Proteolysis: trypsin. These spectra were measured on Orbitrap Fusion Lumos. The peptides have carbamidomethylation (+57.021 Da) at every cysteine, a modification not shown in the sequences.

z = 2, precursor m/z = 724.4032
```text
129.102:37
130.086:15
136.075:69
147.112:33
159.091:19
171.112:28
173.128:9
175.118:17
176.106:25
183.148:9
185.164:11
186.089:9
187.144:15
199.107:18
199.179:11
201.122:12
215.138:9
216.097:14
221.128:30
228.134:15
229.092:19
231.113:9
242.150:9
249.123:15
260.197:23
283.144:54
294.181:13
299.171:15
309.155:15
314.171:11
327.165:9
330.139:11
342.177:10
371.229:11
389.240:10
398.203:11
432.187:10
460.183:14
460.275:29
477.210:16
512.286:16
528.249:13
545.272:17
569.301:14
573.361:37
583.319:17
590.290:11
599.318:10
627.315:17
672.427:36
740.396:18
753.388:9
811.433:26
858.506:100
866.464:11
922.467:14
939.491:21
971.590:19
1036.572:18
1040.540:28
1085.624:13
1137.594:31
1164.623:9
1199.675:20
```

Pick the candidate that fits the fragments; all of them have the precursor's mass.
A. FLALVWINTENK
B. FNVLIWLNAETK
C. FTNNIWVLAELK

Best fit: C
Matches (b and y ions) = 1 for A, 1 for B and 13 for C.

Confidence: 0.99
Annotation: 129.102 is y1-H2O | 130.086 is y1-NH3 | 147.112 is y1 | 159.091 is imm. W | 221.128 is a2 | 231.113 is b2-H2O | 249.123 is b2 | 260.197 is y2 | 314.171 is internal-LAE | 330.139 is internal-TNN | 342.177 is internal-NNI | 371.229 is y3-H2O | 389.240 is y3 | 460.183 is b4-NH3 | 460.275 is y4 | 477.210 is b4 | 573.361 is y5 | 590.290 is b5 | 672.427 is y6 | 858.506 is y7 | 971.590 is y8 | 1085.624 is y9 | 1199.675 is y10